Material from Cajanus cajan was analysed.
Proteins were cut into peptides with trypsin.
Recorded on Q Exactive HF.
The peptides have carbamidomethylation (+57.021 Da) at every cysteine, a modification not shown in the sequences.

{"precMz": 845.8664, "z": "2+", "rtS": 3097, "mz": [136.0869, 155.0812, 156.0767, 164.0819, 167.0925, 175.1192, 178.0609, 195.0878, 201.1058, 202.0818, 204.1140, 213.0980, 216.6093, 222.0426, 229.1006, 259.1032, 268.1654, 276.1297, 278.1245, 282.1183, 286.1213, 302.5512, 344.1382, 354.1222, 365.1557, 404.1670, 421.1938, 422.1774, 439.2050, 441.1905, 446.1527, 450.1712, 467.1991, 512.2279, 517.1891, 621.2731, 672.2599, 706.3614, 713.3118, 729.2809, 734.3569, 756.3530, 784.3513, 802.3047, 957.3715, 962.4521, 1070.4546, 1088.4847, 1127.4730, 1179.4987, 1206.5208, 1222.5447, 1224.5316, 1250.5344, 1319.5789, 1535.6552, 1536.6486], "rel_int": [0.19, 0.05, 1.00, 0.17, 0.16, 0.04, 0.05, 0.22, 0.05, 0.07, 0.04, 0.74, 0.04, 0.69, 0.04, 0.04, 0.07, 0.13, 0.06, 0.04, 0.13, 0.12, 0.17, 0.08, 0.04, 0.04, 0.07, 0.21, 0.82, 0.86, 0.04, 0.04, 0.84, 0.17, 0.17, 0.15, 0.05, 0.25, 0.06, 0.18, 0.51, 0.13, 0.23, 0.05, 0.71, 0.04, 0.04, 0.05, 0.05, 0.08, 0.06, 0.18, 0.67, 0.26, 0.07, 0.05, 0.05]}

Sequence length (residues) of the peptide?
The peptide has 17 residues.

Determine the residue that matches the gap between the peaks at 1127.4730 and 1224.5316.
Spacing 97.0586 -> proline (P), residue mass 97.0528.

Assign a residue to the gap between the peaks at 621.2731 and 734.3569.
Between the peaks lies a gap of 113.0838, matching leucine or isoleucine (L/I), for which the residue mass is 113.0841.

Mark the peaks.
y1 +H (156.0767), y2 +G (213.0980), y3 +M (344.1382), y4 +P (441.1905), y5 +A (512.2279), y6 +C (672.2599), y7 +G (729.2809), y9 +PM (957.3715), y10 +L (1070.4546), y11 +G (1127.4730), y12 +P (1224.5316), b5 (467.1991), b7 +PG (621.2731), b8 +L (734.3569), b10 +PM (962.4521), b12 +GC (1179.4987), b13 +A (1250.5344), b16 +PMG (1535.6552), y2-H2O (195.0878), b5-NH3 (450.1712), a5 (439.2050), a8 (706.3614), a13 (1222.5447), internal PG (155.0812), internal PM-CO (201.1058), internal NS (202.0818), internal PM (229.1006), internal NSG (259.1032), internal PGL (268.1654), internal SGH (282.1183), internal PMG (286.1213), internal PMGC (446.1527), internal PMGCA (517.1891), b16 M+1 (1536.6486)

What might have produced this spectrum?
ANSGHPGLPMGCAPMGH
Confidence: 99%

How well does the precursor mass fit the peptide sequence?
The theoretical m/z is 845.8660, which gives an error of +0.5 ppm.

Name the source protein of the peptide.
transketolase (KK1_031309, A0A151RWZ7), residues 103 to 119.

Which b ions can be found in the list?
b5, b7, b8, b10, b12, b13 and b16.

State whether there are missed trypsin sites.
No.